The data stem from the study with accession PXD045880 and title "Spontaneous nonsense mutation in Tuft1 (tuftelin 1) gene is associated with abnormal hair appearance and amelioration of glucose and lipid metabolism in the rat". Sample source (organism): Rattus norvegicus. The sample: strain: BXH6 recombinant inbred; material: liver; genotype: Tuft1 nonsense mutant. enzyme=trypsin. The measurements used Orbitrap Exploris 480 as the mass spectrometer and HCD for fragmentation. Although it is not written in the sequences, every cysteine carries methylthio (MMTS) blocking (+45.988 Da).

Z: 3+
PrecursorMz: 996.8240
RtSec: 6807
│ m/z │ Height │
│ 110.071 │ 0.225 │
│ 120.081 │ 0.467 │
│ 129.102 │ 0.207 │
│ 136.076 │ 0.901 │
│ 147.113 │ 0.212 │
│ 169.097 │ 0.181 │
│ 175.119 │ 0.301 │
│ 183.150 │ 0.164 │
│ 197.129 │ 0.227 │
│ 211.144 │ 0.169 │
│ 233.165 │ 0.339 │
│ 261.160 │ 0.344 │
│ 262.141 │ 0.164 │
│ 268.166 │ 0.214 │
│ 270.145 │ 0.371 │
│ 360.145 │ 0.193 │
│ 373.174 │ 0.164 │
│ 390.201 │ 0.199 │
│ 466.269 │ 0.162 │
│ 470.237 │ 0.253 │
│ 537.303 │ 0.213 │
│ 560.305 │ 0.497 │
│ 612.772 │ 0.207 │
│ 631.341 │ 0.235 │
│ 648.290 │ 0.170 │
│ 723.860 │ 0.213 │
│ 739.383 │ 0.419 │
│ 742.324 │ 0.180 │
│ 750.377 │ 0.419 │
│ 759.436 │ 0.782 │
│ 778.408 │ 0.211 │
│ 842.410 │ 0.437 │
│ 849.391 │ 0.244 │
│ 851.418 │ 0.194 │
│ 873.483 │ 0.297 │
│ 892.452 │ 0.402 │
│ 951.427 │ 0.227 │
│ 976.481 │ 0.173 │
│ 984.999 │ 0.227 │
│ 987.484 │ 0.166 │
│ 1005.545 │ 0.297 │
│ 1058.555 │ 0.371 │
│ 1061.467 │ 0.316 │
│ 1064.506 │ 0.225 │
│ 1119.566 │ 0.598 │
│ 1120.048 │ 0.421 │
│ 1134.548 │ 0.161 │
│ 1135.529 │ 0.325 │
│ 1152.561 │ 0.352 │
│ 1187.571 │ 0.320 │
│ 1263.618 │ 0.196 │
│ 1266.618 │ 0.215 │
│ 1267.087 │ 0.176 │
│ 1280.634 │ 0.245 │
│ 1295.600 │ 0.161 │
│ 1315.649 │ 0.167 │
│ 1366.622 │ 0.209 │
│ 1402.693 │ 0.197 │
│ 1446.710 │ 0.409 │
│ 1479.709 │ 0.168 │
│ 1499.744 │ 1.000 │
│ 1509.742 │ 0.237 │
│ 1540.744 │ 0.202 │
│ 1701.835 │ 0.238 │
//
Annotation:
y1 +K 147.113
y2 +D 262.141
y3 +Q 390.201
y5 +GL 560.305
y6 +A 631.341
y7 +F 778.408
y8 +N 892.452
y9 +L 1005.545
y10 +M[+15.9949] 1152.561
y11 +Q 1280.634
y13 +TQ 1509.742
b7 849.391
b9 +PD 1061.467
b12 +YAA 1366.622
b13 +I 1479.709
y1-H2O 129.102
y3-NH3 373.174
y10-H2O 1134.548
y10-NH3 1135.529
y11-NH3 1263.618
Imm-F 120.081
Imm-Y 136.076
Plausible peptides:
1. LLTM[+15.9949]EMNPDYAAITQQM[+15.9949]LNFAGLQDK (toss-up)
2. LLTMEM[+15.9949]NPDYAAITQQM[+15.9949]LNFAGLQDK (long shot)
The peaks do not settle the modification site.
Protein match: Catechol O-methyltransferase (Comt, P22734)
Residues: 129-154
Taxon: Rattus norvegicus